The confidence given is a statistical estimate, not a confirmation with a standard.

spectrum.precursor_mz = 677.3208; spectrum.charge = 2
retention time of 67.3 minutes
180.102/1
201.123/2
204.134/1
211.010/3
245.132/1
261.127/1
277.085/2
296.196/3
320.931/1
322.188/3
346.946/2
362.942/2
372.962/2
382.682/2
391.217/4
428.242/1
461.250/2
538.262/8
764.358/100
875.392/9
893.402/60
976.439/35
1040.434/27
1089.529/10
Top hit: LSLM(+15.99)EPESEFR 99%
Calculated monoisotopic mass: 1352.6282 Da
Bonds covered: 6 of 10
Protein match: Perilipin-1 (PLIN1, O60240)
Residues: 407-417
Measured neutral mass: 1352.627 Da
Marked peaks:
- b2, 201.123
- internal LM(+15.99), 261.127
- internal M(+15.99)E, 277.085
- b3-H2O, 296.196
- y2, 322.188
- y6++, 382.682
- y4, 538.262
- y6, 764.358
- y7-H2O, 875.392
- y7, 893.402
- y8-CH4SO, 976.439
- y8, 1040.434
- y9-CH4SO, 1089.529

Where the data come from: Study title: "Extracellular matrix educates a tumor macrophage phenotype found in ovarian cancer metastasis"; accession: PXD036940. Origin (species): Homo sapiens. Conditions of this sample: clinical group: ovarian cancer metastasis; extract: ECM enrichment, urea solubilization, trypsin digest. Proteins were digested with trypsin. Spectra from Q Exactive.